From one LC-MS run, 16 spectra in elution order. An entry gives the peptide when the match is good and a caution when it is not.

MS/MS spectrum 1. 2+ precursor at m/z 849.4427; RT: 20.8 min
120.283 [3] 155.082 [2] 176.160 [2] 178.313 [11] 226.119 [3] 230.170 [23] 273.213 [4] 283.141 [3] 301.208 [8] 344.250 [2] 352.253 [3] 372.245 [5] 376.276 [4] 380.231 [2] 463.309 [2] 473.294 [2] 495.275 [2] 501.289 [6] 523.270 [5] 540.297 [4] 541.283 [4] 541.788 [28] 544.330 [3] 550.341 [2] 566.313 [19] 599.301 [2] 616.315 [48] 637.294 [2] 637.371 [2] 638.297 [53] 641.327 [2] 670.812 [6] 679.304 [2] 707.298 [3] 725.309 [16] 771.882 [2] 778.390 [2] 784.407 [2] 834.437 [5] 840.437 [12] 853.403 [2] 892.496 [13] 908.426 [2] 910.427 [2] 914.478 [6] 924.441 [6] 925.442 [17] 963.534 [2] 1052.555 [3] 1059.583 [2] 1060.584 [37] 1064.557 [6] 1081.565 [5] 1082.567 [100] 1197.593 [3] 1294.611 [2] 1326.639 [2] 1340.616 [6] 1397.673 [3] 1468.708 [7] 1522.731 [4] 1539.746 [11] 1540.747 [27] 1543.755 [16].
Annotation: 376.276 y1 | 463.309 y2 | 550.341 y3 | 637.371 y4 | 892.496 y7 | 963.534 y8 | 1060.584 y9 | 1197.593 y10 | 599.301 y10++ | 1326.639 y11 | 1397.673 y12 | 301.208 b1 | 372.245 b2 | 501.289 b3 | 638.297 b4 | 273.213 a1 | 344.250 a2 | 473.294 a3 | 840.437 prec-H2O++ | 230.170 intact tag
Rank 1: [TMT6plex]-AAEDPAPASSSSK[TMT6plex] with a sodium ion in place of a proton (+21.982 Da) (unlocalised)
Conf.: probable
Could also be: none close

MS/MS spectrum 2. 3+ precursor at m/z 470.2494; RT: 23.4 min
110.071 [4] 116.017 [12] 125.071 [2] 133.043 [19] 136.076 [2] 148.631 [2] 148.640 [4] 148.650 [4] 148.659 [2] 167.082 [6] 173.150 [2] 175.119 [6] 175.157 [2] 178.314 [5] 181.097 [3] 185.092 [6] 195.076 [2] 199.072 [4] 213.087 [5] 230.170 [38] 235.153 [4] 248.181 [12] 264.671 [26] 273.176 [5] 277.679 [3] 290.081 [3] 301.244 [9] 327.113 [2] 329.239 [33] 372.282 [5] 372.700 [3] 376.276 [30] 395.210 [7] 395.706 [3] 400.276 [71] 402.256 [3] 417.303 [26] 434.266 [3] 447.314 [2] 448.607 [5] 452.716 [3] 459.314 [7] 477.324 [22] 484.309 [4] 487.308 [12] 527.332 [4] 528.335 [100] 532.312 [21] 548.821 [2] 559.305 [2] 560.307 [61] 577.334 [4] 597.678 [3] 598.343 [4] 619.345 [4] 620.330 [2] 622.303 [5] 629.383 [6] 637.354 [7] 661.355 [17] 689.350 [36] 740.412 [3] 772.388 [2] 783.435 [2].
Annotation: 376.276 y1 | 477.324 y2 | 637.354 y3 | 329.239 b1 | 400.276 b2 | 560.307 b3 | 689.350 b4 | 772.388 b5 | 459.314 y2-H2O | 619.345 y3-H2O | 620.330 y3-NH3 | 301.244 a1 | 372.282 a2 | 532.312 a3 | 661.355 a4 | 185.092 ET[Dehydrated]-CO internal | 195.076 ET[Dehydrated]-H2O internal | 213.087 ET[Dehydrated] internal | 290.081 C[Carbamidomethyl]E internal | 133.043 C(cam) immonium | 230.170 intact tag
Rank 1: [TMT6plex]-VAC[Carbamidomethyl]ET[Dehydrated]C[Carbamidomethyl]TK[TMT6plex]
Conf.: probable
Could also be: none close

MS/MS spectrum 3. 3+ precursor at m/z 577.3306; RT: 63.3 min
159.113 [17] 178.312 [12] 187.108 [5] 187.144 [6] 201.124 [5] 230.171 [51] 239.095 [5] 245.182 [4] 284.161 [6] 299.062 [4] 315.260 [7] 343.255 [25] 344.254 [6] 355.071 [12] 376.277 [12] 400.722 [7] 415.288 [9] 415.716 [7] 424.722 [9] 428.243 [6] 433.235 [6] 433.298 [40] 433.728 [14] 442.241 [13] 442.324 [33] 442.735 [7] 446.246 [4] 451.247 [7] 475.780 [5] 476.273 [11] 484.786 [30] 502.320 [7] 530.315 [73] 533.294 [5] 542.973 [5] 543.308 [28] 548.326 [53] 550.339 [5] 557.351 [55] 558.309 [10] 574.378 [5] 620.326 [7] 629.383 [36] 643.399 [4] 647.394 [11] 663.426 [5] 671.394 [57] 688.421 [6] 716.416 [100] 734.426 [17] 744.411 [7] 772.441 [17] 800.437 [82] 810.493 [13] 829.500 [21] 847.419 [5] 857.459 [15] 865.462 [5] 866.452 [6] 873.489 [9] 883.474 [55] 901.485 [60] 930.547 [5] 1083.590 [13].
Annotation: none
Rank 1: no peptide assigned

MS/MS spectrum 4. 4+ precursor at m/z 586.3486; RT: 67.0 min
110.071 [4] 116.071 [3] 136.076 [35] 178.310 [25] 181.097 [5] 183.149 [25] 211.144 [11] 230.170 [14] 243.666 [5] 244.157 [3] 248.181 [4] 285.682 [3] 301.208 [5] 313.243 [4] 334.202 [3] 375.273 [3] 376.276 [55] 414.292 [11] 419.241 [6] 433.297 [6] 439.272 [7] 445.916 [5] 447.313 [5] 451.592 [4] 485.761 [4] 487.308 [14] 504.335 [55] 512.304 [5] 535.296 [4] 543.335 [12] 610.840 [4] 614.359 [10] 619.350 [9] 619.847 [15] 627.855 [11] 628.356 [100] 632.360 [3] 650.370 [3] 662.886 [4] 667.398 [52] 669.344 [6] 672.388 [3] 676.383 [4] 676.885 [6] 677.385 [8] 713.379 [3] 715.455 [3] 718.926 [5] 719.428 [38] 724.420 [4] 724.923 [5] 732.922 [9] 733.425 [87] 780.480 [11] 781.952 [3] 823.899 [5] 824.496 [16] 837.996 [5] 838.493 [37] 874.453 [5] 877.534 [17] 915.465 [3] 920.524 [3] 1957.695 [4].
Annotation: 376.276 y1 | 504.335 y2 | 667.398 y3 | 334.202 y3++ | 780.480 y4 | 877.534 y5 | 439.272 y5++ | 301.208 b1 | 414.292 b2 | 543.335 b3 | 628.356 b8++ | 676.885 b9++ | 733.425 b10++ | 781.952 b11++ | 838.493 b12++ | 487.308 y2-NH3 | 244.157 y2-NH3++ | 650.370 y3-NH3 | 619.350 b8-H2O++ | 619.847 b8-NH3++ | 724.420 b10-H2O++ | 183.149 PL-CO internal | 211.144 PL internal | 512.304 D[Dehydrated]GK[TMT6plex] internal | 136.076 Y immonium | 230.170 intact tag | 677.385 b9++ isotope | 724.923 b10-H2O++ isotope
Rank 1: [TMT6plex]-AIESND[Dehydrated]GK[TMT6plex]PLPLYQK[TMT6plex]
Conf.: possible
Could also be: [TMT6plex]-AIES[Dehydrated]NDGK[TMT6plex]PLPLYQK[TMT6plex] (unlikely)
The site of the modification is ambiguous.

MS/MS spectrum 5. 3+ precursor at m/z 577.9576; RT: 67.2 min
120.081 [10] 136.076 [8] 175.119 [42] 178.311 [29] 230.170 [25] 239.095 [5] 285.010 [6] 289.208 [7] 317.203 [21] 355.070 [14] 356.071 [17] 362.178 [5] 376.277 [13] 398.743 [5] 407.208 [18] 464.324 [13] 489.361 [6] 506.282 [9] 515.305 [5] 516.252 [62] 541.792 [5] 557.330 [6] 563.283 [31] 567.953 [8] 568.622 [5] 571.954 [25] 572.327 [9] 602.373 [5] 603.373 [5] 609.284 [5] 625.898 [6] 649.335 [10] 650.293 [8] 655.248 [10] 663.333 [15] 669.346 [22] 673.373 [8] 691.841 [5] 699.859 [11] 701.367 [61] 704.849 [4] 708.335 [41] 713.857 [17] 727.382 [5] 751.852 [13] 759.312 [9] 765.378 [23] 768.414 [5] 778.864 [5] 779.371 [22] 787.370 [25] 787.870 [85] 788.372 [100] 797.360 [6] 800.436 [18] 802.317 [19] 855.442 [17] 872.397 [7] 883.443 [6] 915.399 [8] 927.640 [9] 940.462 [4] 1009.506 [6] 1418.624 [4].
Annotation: none
Rank 1: unassigned

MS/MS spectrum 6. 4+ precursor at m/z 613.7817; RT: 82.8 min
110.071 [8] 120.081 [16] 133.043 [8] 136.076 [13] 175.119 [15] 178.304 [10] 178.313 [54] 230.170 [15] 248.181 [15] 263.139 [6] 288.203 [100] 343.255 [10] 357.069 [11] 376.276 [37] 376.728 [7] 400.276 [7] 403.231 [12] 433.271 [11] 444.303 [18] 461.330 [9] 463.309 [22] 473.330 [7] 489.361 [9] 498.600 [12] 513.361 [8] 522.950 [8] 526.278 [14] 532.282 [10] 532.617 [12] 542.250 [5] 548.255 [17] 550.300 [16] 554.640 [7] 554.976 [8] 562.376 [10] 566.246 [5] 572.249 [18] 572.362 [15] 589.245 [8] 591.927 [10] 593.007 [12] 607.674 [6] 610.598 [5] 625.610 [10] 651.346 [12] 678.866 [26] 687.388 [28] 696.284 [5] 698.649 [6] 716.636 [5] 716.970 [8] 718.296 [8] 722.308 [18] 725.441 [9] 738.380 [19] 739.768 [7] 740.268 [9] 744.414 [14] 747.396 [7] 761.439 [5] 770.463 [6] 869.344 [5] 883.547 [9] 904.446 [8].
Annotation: 175.119 y1 | 288.203 y2 | 403.231 y3 | 550.300 y4 | 651.346 y5 | 738.380 y6 | 718.296 y12++ | 343.255 b1 | 444.303 b2 | 572.362 b3 | 687.388 b4 | 744.414 b5 | 904.446 b6 | 120.081 F immonium | 133.043 C(cam) immonium | 230.170 intact tag
Rank 1: [TMT6plex]-LTQDGC[Carbamidomethyl]IVC[Carbamidomethyl]PSTDSTFDLR with a calcium ion in place of two protons (+37.947 Da) (unlocalised)
Conf.: probable
Could also be: none close

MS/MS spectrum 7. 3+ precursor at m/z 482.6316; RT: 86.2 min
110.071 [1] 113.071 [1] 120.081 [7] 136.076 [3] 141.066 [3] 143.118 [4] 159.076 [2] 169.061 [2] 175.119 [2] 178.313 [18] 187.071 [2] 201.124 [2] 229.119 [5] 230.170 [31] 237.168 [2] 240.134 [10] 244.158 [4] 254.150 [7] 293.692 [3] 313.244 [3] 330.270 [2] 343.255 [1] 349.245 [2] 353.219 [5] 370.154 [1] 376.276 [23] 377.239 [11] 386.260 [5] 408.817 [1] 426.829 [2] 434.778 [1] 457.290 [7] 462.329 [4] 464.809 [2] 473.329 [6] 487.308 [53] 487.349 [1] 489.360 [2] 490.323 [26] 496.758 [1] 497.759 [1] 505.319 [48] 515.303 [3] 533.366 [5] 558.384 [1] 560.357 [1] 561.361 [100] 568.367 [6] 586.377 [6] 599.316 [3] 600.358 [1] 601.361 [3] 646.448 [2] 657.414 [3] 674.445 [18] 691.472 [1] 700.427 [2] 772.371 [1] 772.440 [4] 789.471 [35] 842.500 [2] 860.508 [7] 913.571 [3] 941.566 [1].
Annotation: 376.276 y1 | 487.308 y2 | 244.158 y2++ | 586.377 y3 | 293.692 y3++ | 657.414 y4 | 772.440 y5 | 377.239 b1 | 490.323 b2 | 561.361 b3 | 674.445 b4 | 789.471 b5 | 860.508 b6 | 568.367 y3-H2O | 842.500 b6-H2O | 941.566 b7-H2O | 349.245 a1 | 462.329 a2 | 533.366 a3 | 646.448 a4 | 159.076 DA-CO internal | 187.071 DA internal | 201.124 ID-CO internal | 229.119 ID internal | 120.081 F immonium | 230.170 intact tag
Rank 1: [TMT6plex]-FLAIDAVE[Dehydrated]K[TMT6plex]
Conf.: likely
Could also be: none close

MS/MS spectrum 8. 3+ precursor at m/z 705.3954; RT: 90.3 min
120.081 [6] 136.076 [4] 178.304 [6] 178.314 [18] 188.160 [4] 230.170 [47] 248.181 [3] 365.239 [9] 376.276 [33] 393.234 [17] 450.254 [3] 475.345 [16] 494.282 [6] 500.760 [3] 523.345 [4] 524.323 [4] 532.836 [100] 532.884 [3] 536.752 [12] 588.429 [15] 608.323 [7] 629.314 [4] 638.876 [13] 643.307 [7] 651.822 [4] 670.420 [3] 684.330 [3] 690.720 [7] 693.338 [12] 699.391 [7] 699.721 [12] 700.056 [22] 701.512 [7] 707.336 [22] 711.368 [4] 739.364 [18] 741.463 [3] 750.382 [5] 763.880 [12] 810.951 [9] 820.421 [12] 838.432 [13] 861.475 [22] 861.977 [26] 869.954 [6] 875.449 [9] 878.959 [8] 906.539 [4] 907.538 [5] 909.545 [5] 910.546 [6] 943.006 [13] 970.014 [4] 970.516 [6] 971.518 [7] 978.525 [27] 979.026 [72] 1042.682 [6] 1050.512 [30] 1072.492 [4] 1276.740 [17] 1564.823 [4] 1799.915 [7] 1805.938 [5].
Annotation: 376.276 y1 | 475.345 y2 | 588.429 y3 | 701.512 y4 | 1042.682 y7 | 1276.740 y9 | 638.876 y9++ | 810.951 y13++ | 861.475 y14++ | 393.234 b1 | 494.282 b2 | 608.323 b4 | 739.364 b5 | 838.432 b6 | 1072.492 b8 | 820.421 b6-H2O | 365.239 a1 | 711.368 a5 | 699.391 prec-H2O+++ | 699.721 prec-NH3+++ | 136.076 Y immonium | 230.170 intact tag | 700.056 prec-NH3+++ isotope | 861.977 y14++ isotope
Rank 1: [TMT6plex]-YTGGMVPDVNQIIVK[TMT6plex] and a sodium ion in place of a proton (+21.982 Da), position not fixed by the fragments
Conf.: probable
Could also be: none close

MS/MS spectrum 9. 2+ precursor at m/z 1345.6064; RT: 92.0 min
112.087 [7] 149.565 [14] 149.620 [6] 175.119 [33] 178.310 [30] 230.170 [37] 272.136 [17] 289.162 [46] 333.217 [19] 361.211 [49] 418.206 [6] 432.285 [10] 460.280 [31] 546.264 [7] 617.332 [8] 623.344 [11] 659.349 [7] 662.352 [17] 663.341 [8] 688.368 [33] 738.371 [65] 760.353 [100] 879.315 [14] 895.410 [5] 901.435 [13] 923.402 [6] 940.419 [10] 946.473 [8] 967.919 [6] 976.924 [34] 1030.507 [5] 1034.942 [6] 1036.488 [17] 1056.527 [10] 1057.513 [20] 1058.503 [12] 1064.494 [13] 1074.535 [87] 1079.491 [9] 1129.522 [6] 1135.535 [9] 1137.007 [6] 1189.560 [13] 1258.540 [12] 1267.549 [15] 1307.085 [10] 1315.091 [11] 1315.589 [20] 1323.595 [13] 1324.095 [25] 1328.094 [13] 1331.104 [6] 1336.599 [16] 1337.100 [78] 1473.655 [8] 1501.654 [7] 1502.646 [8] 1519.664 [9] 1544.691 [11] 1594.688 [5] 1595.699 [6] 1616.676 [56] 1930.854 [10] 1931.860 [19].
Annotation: none
Rank 1: no peptide assigned

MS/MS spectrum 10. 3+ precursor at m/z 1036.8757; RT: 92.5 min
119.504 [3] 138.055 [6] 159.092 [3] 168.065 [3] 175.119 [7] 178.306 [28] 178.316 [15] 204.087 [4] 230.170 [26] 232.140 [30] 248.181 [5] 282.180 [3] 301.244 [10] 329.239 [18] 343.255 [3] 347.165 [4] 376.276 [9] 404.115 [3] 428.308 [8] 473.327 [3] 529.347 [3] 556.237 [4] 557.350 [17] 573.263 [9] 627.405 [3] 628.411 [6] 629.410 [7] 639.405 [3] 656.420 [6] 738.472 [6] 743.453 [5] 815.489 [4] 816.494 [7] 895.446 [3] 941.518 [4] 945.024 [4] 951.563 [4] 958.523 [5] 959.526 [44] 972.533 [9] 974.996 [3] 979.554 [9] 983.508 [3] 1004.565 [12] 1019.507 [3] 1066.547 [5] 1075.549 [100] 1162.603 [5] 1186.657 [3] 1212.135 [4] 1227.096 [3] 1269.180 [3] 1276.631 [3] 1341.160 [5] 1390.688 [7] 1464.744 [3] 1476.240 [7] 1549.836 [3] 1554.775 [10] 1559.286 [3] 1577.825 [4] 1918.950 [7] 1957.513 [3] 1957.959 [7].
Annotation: 175.119 y1 | 232.140 y2 | 347.165 y3 | 573.263 y5 | 1019.507 y9 | 1554.775 y14 | 983.508 y18++ | 1075.549 y20++ | 1227.096 y23++ | 1276.631 y24++ | 1341.160 y25++ | 1390.688 y26++ | 329.239 b1 | 428.308 b2 | 557.350 b3 | 656.420 b4 | 743.453 b5 | 959.526 b7 | 1162.603 b20++ | 1212.135 b21++ | 556.237 y5-NH3 | 974.996 y18-NH3++ | 1066.547 y20-H2O++ | 941.518 b7-H2O | 301.244 a1 | 230.170 intact tag
Rank 1: [TMT6plex]-VVEVSTDPSAPSRPVD[Dehydrated]ELFSVIPEDGR
Conf.: likely
Could also be: [TMT6plex]-VVEVSTDPSAPSRPVDE[Dehydrated]LFSVIPEDGR (unlikely)
The site of the modification is ambiguous.

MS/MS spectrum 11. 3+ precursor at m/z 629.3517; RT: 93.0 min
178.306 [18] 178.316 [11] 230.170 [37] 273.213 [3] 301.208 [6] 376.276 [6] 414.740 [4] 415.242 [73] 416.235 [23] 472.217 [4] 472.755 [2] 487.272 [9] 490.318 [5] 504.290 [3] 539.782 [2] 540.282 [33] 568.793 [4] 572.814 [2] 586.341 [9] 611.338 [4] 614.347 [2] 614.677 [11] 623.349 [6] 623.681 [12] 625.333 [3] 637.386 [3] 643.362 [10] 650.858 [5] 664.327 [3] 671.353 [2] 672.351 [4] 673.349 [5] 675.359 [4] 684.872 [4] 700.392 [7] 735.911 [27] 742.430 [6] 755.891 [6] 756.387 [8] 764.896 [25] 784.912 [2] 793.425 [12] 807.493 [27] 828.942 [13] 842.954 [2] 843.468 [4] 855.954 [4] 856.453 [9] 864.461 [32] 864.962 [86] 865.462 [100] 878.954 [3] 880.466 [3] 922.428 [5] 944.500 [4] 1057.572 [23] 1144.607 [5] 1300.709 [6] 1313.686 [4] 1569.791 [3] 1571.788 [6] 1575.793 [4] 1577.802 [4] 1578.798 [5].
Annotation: 376.276 y1 | 490.318 y2 | 637.386 y3 | 807.493 y5 | 944.500 y6 | 472.755 y6++ | 572.814 y8++ | 1300.709 y10 | 650.858 y10++ | 700.392 y11++ | 735.911 y12++ | 793.425 y13++ | 301.208 b1 | 416.235 b2 | 487.272 b3 | 586.341 b4 | 643.362 b5 | 742.430 b6 | 784.912 y13-NH3++ | 273.213 a1 | 623.349 prec-H2O+++ | 623.681 prec-NH3+++ | 230.170 intact tag
Rank 1: [TMT6plex]-ADAVGVTVDGLFNK[TMT6plex], carrying a sodium ion in place of a proton (+21.982 Da) at an undetermined site
Conf.: probable
Could also be: none close

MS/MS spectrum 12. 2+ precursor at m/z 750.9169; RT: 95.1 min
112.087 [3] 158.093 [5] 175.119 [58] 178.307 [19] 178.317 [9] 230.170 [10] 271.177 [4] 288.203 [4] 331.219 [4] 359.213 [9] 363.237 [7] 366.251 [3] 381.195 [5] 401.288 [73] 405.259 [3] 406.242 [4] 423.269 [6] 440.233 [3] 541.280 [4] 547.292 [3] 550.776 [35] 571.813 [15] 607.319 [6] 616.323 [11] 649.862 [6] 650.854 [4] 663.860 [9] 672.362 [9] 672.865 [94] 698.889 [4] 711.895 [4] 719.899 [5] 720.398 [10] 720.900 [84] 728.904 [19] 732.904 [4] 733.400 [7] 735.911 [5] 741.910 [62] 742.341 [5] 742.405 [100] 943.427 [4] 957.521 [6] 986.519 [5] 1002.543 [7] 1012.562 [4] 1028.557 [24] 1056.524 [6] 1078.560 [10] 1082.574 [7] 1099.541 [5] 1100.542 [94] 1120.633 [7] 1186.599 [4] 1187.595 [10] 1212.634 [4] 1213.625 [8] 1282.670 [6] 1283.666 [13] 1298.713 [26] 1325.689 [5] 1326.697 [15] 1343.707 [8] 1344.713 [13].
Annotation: 175.119 y1 | 288.203 y2 | 401.288 y3 | 571.813 y10++ | 359.213 b1 | 547.292 b3 | 1100.542 b8 | 1213.625 b9 | 158.093 y1-NH3 | 271.177 y2-NH3 | 331.219 a1 | 741.910 prec-H2O++ | 742.405 prec-NH3++ | 112.087 R-NH3 immonium | 230.170 intact tag
Rank 1: [TMT6plex]-ESTLGFVDLLR with a sodium ion in place of a proton (+21.982 Da) (unlocalised)
Conf.: probable
Could also be: none close

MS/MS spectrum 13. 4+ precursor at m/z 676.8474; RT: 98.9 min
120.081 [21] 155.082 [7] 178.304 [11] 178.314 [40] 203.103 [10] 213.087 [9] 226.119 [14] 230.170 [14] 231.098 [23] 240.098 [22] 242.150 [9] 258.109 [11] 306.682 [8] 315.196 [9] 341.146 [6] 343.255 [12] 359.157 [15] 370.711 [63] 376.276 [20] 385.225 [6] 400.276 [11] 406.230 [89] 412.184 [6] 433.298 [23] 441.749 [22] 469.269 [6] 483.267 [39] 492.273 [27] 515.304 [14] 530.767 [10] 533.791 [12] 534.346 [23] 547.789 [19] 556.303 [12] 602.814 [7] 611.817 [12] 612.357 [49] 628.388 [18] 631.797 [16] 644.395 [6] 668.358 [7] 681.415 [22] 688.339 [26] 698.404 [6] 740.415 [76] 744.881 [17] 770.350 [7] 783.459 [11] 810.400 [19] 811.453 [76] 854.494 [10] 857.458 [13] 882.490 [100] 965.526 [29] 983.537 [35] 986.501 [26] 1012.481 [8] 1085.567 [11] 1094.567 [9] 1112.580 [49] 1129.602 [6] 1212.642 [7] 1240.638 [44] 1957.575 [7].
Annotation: 376.276 y1 | 433.298 y2 | 534.346 y3 | 681.415 y4 | 631.797 y10++ | 688.339 y11++ | 744.881 y12++ | 810.400 y13++ | 515.304 b3 | 628.388 b4 | 857.458 b6 | 986.501 b7 | 1085.567 b8 | 120.081 F immonium | 230.170 intact tag
Rank 1: [TMT6plex]-DLGINDEVMLLSDGNGEFTGK[TMT6plex] plus a sodium ion in place of a proton (+21.982 Da), site not determined
Conf.: probable
Could also be: none close

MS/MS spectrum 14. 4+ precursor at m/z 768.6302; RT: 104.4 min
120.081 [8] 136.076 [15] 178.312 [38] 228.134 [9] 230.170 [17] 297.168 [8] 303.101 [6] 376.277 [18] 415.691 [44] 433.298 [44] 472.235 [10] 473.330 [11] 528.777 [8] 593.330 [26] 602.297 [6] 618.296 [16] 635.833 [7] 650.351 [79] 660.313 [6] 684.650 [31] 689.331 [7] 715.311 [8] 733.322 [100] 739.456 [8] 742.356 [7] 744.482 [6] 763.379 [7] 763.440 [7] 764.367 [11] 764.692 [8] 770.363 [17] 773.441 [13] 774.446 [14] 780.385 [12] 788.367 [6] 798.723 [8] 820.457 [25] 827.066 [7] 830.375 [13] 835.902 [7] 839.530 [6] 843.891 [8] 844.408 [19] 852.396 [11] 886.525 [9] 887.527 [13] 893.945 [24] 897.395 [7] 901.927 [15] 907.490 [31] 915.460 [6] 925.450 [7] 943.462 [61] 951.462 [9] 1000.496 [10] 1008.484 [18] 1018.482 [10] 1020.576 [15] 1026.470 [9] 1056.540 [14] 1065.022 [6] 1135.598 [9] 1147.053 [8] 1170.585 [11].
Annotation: 376.277 y1 | 433.298 y2 | 593.330 y3 | 297.168 y3++ | 650.351 y4 | 763.440 y5 | 820.457 y6 | 907.490 y7 | 1020.576 y8 | 1135.598 y9 | 788.367 y13++ | 852.396 y14++ | 901.927 y15++ | 951.462 y16++ | 1008.484 y17++ | 1065.022 y18++ | 618.296 b4 | 733.322 b5 | 830.375 b6 | 943.462 b7 | 1056.540 b8 | 1170.585 b9 | 715.311 b5-H2O | 925.450 b7-H2O | 915.460 a7 | 764.367 prec-NH3++++ | 228.134 LN internal | 230.170 intact tag
Rank 1: [TMT6plex]-DGTDDPLLNVVQSESVDLSGLGC[Carbamidomethyl]GK[TMT6plex] and a calcium ion in place of two protons (+37.947 Da), position not fixed by the fragments
Conf.: probable
Could also be: none close

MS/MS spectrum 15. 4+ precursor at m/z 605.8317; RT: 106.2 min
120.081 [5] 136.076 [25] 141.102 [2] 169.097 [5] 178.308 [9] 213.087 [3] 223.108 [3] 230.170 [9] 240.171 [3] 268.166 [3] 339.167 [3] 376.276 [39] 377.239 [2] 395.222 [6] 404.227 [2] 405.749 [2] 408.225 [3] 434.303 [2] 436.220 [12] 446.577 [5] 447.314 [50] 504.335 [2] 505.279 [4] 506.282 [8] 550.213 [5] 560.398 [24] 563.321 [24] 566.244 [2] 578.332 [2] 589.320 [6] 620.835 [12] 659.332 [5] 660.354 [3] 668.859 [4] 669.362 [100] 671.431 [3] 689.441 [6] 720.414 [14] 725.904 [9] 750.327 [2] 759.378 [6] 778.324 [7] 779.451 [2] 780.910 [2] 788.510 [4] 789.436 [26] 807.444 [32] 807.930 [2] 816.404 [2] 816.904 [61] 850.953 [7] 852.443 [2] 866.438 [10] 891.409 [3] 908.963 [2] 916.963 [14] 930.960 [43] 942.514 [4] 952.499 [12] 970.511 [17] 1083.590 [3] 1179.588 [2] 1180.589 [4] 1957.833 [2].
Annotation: 376.276 y1 | 447.314 y2 | 560.398 y3 | 689.441 y4 | 788.510 y5 | 563.321 y8++ | 620.835 y9++ | 669.362 y10++ | 725.904 y11++ | 850.953 y13++ | 377.239 b1 | 506.282 b2 | 720.414 b4 | 807.444 b5 | 970.511 b6 | 1083.590 b7 | 671.431 y4-H2O | 660.354 y10-H2O++ | 589.320 b3-H2O | 789.436 b5-H2O | 952.499 b6-H2O | 779.451 a5 | 942.514 a6 | 213.087 PD internal | 550.213 PDLSD[Cation:Na] internal | 120.081 F immonium | 136.076 Y immonium | 230.170 intact tag
Rank 1: [TMT6plex]-FETLSYLPDLSDVELAK[TMT6plex] and a sodium ion in place of a proton (+21.982 Da), position not fixed by the fragments
Conf.: probable
Could also be: none close

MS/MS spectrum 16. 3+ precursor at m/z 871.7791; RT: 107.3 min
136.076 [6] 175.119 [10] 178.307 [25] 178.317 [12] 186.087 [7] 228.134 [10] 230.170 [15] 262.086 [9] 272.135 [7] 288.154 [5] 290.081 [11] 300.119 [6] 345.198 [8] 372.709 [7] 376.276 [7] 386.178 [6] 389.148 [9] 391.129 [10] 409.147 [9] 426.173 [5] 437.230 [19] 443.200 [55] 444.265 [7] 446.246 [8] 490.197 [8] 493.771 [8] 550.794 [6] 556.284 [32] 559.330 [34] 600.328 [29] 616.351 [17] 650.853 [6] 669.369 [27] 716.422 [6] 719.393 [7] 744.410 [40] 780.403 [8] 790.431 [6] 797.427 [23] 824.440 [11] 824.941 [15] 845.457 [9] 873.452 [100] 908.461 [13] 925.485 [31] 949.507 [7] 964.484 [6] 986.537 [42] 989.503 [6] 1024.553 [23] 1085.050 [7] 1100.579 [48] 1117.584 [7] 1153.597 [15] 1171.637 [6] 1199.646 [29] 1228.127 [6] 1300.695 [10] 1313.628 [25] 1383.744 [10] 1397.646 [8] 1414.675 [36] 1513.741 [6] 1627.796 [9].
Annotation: 175.119 y1 | 272.135 y2 | 386.178 y3 | 443.200 y4 | 556.284 y5 | 669.369 y6 | 797.427 y7 | 925.485 y8 | 1024.553 y9 | 1153.597 y10 | 1313.628 y11 | 1414.675 y12 | 1513.741 y13 | 1627.796 y14 | 345.198 b1 | 446.246 b2 | 559.330 b3 | 616.351 b4 | 744.410 b5 | 873.452 b6 | 986.537 b7 | 1100.579 b8 | 1199.646 b9 | 1300.695 b10 | 426.173 y4-NH3 | 780.403 y7-NH3 | 908.461 y8-NH3 | 1397.646 y12-NH3 | 845.457 a6 | 186.087 GQ internal | 228.134 IN internal | 262.086 TC[Carbamidomethyl] internal | 290.081 C[Carbamidomethyl]E internal | 389.148 C[Carbamidomethyl]EV internal | 391.129 TC[Carbamidomethyl]E internal | 490.197 VTC[Carbamidomethyl]E internal | 230.170 intact tag
Rank 1: [TMT6plex]-DTLGQEINVTC[Carbamidomethyl]EVQQLLGNN[Ammonia-loss]R
Conf.: possible
Could also be: [TMT6plex]-DTLGQEINVTC[Carbamidomethyl]EVQQLLGN[Ammonia-loss]NR (unlikely)
The site of the modification is ambiguous.

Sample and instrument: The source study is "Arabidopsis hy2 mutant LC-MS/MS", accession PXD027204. Organism of origin: Arabidopsis thaliana. Sample details: strain: Col-4; material: seedlings; genotype: wild type; medium: half-strength Murashige and Skoog, 1% sucrose, agar; fraction: 5. For digestion, trypsin was used. Fragmentation was carried out by HCD, with Orbitrap Fusion Lumos as the instrument.